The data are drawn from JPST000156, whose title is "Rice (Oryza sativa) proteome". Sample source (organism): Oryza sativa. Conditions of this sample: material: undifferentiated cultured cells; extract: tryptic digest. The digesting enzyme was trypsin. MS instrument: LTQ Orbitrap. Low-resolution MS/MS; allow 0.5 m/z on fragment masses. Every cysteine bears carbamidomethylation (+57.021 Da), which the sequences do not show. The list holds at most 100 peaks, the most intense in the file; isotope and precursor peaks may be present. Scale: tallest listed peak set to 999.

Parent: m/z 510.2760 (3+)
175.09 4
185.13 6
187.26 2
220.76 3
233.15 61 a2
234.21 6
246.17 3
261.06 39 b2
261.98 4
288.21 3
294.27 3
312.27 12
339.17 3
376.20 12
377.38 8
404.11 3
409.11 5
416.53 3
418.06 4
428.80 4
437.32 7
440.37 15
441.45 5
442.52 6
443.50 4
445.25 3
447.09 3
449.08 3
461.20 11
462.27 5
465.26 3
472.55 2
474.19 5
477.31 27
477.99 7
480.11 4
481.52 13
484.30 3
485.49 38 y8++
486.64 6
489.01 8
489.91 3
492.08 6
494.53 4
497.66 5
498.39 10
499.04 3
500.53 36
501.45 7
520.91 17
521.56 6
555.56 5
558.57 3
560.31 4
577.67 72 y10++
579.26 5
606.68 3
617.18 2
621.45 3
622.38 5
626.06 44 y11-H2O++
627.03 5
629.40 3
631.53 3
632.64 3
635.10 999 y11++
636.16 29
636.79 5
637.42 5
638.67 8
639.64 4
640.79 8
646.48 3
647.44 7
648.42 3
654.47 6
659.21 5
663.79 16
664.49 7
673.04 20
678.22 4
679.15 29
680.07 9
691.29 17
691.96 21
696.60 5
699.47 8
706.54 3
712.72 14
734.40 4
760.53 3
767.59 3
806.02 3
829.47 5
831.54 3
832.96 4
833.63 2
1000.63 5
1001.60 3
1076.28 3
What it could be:
1. FIDLASEVVDKHR 0.99
Error: +1.1 ppm; Share of listed intensity explained: 66%; Bond coverage: 3 of 12